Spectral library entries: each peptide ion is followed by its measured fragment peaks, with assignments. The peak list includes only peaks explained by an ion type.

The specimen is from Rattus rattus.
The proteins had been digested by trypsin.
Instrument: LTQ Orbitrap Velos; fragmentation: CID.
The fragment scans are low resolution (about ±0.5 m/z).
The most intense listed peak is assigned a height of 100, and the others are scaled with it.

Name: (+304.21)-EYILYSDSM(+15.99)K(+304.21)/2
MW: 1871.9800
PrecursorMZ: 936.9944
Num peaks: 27
434.29 61 b1
451.33 20 y1
569.37 16 a2
597.35 54 b2
598.36 10 y2
682.50 22 a3
685.51 45 y3
710.47 73 b3
711.44 17 b3 13C
795.63 12 a4
823.57 100 b4
824.56 30 b4 13C
887.60 24 y5
986.61 76 b5
987.57 27 b5 13C
1050.52 44 y6
1051.61 12 y6 13C
1073.57 10 b6
1163.65 52 y7
1164.66 18 y7 13C
1170.67 10 b7-H2O
1188.65 88 b7
1189.67 32 b7 13C
1257.65 14 b8-H2O
1276.68 18 y8
1439.76 31 y9
1440.80 17 y9 13C
Confidence: 0.99

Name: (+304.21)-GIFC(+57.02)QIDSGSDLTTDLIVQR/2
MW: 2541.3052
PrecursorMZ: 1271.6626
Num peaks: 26
362.41 43 b1
363.41 7 b1 13C
447.41 14 a2
475.32 100 b2
476.49 18 b2 13C
515.28 6 y4
628.46 22 y5
629.39 5 y5 13C
910.58 11 b5
1058.83 4 y9
1138.64 23 b7
1139.82 8 b7 13C
1225.66 5 b8
1317.88 12 y12
1369.66 8 b10
1404.87 39 y13
1405.94 16 y13 13C
1466.87 9 b11-H2O
1467.98 7 b11-H2O 13C
1484.85 21 b11
1486.01 20 b11 13C
1502.80 5 y14-NH3
1597.91 11 b12
1632.89 30 y15
1633.76 10 y15 13C
1761.04 5 y16
Confidence: 0.99

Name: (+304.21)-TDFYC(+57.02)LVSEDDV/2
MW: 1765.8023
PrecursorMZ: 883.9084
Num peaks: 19
521.38 3 b2
546.27 7 y5-H2O
564.22 38 y5
565.37 2 y5 13C
668.52 8 b3
776.45 8 y7
831.44 19 b4
936.55 13 y8
991.56 11 b5
1099.59 3 y9
1104.66 16 b6
1185.79 4 b7-H2O
1203.68 100 b7
1204.72 4 b7 13C
1246.69 2 y10
1290.75 9 b8
1419.92 10 b9
1534.78 5 b10
1649.93 6 b11
Confidence: 0.99

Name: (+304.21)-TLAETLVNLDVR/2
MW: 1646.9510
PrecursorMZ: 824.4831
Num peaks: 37
274.23 100 y2
389.27 6 y3
406.34 17 b1
491.38 6 a2
501.32 15 b2-H2O
519.34 26 b2
590.42 29 b3
616.38 18 y5
701.37 5 b4-H2O
715.47 23 y6
716.47 7 y6 13C
719.55 33 b4
720.48 7 b4 13C
828.61 8 y7
915.69 24 b6-H2O
929.68 40 y8
930.69 22 y8 13C
933.65 23 b6
934.68 7 b6 13C
1014.72 6 b7-H2O
1032.67 29 b7
1033.74 11 b7 13C
1040.70 6 y9-H2O
1041.71 6 y9-NH3
1058.68 39 y9
1059.68 21 y9 13C
1129.68 65 y10
1130.66 29 y10 13C
1146.75 14 b8
1147.70 6 b8 13C
1242.74 49 y11
1243.73 32 y11 13C
1259.73 12 b9
1260.74 7 b9 13C
1356.72 24 b10-H2O
1374.82 93 b10
1375.75 51 b10 13C
Confidence: 0.99